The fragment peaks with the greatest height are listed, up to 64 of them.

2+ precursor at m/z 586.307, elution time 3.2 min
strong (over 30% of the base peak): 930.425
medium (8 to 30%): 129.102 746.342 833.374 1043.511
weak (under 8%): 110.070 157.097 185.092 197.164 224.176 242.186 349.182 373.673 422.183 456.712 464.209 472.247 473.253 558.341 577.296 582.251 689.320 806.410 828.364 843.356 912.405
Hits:
- KLPSGPQDSSR (99%)
Modifications: none
Chemical formula: C48H82N16O18
Calculated monoisotopic mass: 1170.5993 Da
Intensity explained: 79%
Bonds covered: 7 of 10
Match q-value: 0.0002
Neutral mass: 1170.599 Da
Order taken from the database: P6-Q7, S9-R11
Annotated peaks:
* 157.097 = PS-CO internal
* 185.092 = PS internal
* 224.176 = b2-H2O
* 242.186 = b2
* 349.182 = y3
* 373.673 = y7^2
* 456.712 = y9-H2O^2
* 464.209 = y4
* 577.296 = precursor-H2O^2
* 582.251 = PSGPQD internal
* 689.320 = y6
* 746.342 = y7
* 806.410 = b8-NH3
* 833.374 = y8
* 930.425 = y9
* 1043.511 = y10

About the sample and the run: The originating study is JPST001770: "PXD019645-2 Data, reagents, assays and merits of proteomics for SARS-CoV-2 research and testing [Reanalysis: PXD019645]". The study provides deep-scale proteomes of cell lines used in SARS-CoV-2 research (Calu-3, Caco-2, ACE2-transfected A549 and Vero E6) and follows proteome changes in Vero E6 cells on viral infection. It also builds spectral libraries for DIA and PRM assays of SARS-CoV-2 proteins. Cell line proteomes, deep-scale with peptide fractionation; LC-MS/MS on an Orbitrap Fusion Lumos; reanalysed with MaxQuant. The peptides come from proteins digested with trypsin. MS used: Orbitrap Fusion Lumos.